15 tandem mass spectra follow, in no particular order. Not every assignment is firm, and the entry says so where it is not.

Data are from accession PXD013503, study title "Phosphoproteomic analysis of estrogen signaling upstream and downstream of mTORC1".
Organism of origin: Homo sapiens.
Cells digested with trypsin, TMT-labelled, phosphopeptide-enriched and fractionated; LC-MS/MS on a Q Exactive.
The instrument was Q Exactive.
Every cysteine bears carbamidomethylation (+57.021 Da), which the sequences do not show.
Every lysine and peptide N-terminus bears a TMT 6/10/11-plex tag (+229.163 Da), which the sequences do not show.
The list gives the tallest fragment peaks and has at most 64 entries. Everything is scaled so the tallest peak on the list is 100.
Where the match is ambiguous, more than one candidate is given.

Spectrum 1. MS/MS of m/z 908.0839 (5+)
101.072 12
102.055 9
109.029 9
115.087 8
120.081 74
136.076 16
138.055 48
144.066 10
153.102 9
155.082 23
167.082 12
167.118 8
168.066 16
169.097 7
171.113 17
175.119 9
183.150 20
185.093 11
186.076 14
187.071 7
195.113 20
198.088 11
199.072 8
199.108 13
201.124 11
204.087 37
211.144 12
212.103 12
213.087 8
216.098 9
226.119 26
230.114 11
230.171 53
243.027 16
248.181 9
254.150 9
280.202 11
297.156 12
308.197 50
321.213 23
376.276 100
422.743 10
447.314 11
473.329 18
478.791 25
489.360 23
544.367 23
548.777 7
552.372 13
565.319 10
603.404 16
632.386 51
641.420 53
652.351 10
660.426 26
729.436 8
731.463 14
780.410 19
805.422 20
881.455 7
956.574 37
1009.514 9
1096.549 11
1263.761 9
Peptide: unassigned

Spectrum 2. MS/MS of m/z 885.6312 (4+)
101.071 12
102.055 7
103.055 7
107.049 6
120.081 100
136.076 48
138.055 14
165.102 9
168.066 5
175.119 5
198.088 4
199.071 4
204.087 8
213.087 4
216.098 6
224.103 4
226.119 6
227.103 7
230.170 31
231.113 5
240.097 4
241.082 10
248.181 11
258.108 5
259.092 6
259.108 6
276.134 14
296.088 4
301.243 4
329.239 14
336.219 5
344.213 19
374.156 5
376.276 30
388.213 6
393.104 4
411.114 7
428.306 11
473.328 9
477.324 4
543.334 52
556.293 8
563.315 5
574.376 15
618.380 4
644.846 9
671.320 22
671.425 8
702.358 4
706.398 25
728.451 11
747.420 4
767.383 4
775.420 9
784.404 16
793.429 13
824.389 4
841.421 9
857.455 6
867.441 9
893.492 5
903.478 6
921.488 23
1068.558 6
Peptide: none found

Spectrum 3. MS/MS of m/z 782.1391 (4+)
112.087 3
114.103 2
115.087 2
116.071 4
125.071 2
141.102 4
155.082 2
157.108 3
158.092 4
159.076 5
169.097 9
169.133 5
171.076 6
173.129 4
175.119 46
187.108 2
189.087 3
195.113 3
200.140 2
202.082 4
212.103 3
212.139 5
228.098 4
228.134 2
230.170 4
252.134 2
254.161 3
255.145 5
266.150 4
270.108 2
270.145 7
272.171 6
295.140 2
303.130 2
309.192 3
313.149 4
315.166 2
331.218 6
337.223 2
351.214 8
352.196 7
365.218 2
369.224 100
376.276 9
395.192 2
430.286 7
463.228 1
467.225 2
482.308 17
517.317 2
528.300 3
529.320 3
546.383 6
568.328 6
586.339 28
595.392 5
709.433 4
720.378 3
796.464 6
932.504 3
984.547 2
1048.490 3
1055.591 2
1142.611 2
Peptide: unknown

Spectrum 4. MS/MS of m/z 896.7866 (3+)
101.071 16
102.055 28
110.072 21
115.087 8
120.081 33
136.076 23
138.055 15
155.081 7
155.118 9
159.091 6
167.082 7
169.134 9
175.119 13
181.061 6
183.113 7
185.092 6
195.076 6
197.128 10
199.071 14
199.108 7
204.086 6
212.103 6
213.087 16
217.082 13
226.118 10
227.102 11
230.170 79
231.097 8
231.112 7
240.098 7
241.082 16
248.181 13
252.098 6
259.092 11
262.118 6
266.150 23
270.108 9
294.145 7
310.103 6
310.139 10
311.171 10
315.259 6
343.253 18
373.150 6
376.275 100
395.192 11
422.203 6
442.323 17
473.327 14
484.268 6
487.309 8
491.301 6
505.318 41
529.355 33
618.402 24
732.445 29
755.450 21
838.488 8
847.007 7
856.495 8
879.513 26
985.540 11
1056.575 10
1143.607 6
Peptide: LVSPETEASEES(ph)LQFNLEK
Estimated probability: 90%
Other candidates: LVSPETEAS(ph)EESLQFNLEK 10%
Mods: phosphorylation on S12 | Protein: TP53-binding protein 1 (TP53BP1, Q12888)
Labelled peaks, assuming the first: 376.275 = y1 | 230.170 = whole tag | 505.318 = y2 | 529.355 = b3 | 120.081 = imm. F | 732.445 = y4 | 102.055 = imm. E | 879.513 = y5 | 618.402 = y3 | 755.450 = b5 | 343.253 = b1 | 442.323 = b2 | 101.071 = imm. Q | 241.082 = internal EE-H2O | 213.087 = internal ET-H2O | 199.071 = internal SE-H2O | 217.082 = internal SE | 985.540 = b7 | 259.092 = internal EE | 227.102 = internal PE | 1056.575 = b8 | 487.309 = y2-H2O | 838.488 = b6-H2O | 231.097 = internal ET | 856.495 = b6 | 199.108 = internal PE-CO | 167.082 = internal SP-H2O | 315.259 = a1 | 262.118 = internal FN | 185.092 = internal SP | 1143.607 = b9

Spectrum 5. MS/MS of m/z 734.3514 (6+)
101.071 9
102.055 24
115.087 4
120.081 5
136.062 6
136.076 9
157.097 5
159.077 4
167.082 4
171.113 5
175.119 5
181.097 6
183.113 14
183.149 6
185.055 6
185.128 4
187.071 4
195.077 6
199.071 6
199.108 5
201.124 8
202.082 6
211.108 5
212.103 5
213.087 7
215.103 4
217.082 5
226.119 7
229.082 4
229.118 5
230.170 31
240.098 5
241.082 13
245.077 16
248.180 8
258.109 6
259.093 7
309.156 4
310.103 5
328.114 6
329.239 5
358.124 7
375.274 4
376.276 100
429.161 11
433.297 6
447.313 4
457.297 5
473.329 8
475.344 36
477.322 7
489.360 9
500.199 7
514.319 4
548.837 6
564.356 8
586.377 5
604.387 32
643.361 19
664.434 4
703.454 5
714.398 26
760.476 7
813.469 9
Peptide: unknown

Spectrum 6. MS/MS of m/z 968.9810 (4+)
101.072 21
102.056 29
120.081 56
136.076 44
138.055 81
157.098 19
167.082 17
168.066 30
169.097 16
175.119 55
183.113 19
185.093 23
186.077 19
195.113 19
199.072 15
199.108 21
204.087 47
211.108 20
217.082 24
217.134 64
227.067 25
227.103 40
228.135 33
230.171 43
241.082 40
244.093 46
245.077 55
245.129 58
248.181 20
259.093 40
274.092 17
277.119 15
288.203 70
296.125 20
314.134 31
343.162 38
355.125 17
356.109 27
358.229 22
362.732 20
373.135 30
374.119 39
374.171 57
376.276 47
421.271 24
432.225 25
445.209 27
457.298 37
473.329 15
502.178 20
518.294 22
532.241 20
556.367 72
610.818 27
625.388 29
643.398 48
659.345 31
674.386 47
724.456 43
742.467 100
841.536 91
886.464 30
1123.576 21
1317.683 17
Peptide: no confident match

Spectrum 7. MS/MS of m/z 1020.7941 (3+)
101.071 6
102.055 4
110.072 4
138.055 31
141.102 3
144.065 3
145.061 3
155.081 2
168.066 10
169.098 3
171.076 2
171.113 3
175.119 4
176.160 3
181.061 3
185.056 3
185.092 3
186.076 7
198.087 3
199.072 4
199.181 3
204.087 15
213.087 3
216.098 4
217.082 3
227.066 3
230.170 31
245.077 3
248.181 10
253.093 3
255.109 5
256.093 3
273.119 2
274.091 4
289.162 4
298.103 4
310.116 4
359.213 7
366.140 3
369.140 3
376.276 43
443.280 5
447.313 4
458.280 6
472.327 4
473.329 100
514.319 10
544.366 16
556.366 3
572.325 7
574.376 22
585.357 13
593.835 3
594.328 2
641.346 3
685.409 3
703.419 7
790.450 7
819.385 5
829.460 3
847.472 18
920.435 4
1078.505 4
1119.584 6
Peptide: unassigned

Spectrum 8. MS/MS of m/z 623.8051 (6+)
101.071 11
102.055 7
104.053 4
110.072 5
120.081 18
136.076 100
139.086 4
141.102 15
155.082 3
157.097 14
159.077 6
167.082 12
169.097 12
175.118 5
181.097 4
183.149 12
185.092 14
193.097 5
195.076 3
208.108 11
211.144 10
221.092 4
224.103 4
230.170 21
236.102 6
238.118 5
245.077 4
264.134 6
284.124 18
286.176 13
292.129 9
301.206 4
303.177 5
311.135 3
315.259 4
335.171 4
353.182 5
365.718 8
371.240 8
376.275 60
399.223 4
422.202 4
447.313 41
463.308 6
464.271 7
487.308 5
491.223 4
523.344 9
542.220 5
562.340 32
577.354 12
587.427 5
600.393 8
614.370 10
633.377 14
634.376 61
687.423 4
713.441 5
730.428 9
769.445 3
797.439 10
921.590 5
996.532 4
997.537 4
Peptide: none found

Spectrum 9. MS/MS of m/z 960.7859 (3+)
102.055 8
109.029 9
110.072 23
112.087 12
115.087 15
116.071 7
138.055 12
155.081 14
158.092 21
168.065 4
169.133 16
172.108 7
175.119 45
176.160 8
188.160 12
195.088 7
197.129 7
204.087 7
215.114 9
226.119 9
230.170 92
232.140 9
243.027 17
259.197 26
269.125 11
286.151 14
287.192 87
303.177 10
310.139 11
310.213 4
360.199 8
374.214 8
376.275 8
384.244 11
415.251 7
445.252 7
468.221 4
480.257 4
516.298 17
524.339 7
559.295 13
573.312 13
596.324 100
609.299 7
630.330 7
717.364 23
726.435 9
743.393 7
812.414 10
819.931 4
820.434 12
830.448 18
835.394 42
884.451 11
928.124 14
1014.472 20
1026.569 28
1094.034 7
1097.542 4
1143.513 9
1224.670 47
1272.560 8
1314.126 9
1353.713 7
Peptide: no peptide assigned

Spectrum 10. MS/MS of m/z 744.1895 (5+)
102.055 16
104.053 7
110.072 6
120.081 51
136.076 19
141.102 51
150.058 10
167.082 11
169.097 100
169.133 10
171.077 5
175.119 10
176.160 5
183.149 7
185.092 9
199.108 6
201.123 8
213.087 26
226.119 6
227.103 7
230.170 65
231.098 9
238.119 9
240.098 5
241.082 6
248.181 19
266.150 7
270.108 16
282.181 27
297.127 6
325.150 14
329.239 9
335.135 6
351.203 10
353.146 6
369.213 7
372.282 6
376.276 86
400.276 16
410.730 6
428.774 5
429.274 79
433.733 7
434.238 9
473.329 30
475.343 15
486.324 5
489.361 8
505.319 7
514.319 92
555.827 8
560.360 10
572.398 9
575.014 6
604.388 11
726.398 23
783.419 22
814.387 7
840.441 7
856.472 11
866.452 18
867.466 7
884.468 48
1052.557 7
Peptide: none found

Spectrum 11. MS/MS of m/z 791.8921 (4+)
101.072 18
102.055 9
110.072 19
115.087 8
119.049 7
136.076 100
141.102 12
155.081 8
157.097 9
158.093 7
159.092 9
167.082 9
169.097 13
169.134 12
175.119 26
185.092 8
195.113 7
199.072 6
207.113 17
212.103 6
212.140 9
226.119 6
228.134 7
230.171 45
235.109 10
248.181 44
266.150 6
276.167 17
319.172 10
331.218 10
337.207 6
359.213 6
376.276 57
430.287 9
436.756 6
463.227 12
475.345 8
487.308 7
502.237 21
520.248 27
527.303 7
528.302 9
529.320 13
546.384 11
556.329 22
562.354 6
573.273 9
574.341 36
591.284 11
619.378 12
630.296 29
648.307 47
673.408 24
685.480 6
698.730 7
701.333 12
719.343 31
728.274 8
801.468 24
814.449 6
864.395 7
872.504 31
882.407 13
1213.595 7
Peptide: unidentified

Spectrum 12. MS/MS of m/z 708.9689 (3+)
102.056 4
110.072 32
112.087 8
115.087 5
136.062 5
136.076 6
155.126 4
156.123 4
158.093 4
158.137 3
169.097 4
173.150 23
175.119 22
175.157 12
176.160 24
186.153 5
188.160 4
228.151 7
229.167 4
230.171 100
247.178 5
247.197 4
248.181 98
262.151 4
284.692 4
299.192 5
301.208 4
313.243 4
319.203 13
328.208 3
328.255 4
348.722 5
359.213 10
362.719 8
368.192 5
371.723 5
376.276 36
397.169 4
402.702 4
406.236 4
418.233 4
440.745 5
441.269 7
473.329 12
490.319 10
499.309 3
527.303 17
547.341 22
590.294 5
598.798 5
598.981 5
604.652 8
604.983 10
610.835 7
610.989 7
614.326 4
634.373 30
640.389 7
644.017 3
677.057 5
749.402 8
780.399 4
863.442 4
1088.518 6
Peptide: not identified

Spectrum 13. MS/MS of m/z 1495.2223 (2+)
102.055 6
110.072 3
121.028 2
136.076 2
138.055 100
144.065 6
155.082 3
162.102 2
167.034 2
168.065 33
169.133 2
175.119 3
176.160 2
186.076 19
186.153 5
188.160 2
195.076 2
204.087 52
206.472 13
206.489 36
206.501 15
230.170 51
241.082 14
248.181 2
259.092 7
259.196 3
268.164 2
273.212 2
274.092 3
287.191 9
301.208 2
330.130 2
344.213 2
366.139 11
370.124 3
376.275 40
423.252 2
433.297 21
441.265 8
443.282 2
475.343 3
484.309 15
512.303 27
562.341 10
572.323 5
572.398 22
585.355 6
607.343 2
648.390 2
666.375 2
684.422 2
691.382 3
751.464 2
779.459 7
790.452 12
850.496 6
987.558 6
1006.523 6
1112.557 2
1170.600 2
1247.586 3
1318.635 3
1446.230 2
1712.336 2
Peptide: no peptide assigned

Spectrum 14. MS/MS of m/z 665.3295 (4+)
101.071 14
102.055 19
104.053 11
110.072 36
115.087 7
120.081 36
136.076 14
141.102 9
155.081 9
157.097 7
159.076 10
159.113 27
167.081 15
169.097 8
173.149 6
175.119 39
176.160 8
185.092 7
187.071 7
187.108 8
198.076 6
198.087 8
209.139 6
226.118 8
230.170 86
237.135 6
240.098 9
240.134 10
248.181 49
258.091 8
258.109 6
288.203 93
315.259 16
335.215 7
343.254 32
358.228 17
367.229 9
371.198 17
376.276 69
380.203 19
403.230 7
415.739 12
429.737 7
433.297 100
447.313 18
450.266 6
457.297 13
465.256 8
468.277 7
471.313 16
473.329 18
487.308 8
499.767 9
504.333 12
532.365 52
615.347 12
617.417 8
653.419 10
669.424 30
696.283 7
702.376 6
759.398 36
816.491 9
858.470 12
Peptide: HTFSGVAS(ph)VESSSGEAFHVGK
Estimated probability: 70%
Other candidates: HTFSGVASVES(ph)SSGEAFHVGK 10%; HTFSGVASVESS(ph)SGEAFHVGK 10%; HTFSGVASVESSS(ph)GEAFHVGK 5%
Labelled peaks, assuming the first: 433.297 = y2 | 230.170 = whole tag | 376.276 = y1 | 532.365 = y3 | 110.072 = imm. H | 120.081 = imm. F | 759.398 = b5 | 669.424 = y4 | 380.203 = b5(2+) | 102.055 = imm. E | 371.198 = b5-H2O(2+) | 858.470 = b6 | 615.347 = b3 | 159.076 = internal GE-CO | 240.098 = internal GEA-H2O | 367.229 = b1 | 816.491 = y5 | 499.767 = b8-H3PO4(2+) | 465.256 = b7(2+) | 187.071 = internal GE | 468.277 = b2 | 157.097 = internal GV | 429.737 = b6(2+) | 335.215 = y4(2+) | 702.376 = b4 | 209.139 = internal HV-CO | 237.135 = internal HV | 258.109 = internal GEA | 450.266 = b2-H2O

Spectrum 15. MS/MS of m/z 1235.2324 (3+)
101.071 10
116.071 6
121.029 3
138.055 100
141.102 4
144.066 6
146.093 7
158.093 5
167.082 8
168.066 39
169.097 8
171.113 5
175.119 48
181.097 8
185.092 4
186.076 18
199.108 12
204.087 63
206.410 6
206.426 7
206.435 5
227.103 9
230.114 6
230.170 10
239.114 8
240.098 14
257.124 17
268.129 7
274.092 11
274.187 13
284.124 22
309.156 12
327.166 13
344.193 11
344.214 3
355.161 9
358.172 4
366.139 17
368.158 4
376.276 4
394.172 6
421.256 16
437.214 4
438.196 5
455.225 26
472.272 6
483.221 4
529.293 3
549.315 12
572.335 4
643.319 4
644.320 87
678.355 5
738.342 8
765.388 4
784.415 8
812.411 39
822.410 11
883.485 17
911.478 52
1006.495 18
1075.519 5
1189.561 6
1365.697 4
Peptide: unknown